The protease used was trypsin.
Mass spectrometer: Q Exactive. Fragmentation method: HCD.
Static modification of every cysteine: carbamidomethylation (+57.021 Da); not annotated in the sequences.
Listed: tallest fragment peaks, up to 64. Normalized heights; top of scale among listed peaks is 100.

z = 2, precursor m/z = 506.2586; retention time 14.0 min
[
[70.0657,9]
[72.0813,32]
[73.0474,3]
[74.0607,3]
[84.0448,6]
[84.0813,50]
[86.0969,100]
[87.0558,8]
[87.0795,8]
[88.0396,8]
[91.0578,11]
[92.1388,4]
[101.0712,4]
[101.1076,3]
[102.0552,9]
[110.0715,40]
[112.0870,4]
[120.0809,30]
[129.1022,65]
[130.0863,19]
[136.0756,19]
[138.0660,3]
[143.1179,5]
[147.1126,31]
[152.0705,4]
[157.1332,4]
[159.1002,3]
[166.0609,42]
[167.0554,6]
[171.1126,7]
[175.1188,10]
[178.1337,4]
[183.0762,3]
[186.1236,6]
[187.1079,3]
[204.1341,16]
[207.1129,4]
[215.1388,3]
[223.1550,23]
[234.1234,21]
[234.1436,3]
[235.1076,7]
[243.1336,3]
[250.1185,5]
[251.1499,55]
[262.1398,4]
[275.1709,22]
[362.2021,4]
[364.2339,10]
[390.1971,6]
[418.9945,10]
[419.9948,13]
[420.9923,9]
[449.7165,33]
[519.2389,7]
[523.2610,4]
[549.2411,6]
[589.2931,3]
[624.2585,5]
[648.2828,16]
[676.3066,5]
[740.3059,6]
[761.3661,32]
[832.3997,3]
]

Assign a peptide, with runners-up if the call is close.
IHIEEDAGK 90%; or LHLEEDAGK 5%

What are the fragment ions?
Imm-L/I: 86.0969
y1-H2O: 129.1022
b2: 251.1499
Imm-K-NH3: 84.0813
Imm-H: 110.0715
y8^2+: 449.7165
y7: 761.3661
y1: 147.1126
a2: 223.1550
y3: 275.1709
y1-NH3: 130.0863
y6: 648.2828
y2: 204.1341
b3: 364.2339
Imm-E: 102.0552
Imm-D: 88.0396
y5: 519.2389
Imm-E-H2O: 84.0448
y2-H2O: 186.1236
y4: 390.1971
Imm-K: 101.1076
y2-NH3: 187.1079
int. IE: 243.1336
int. IE-CO: 215.1388

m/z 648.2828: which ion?
m/z 648.2828 is y6: the last 6 residues (EEDAGK), charge 1+.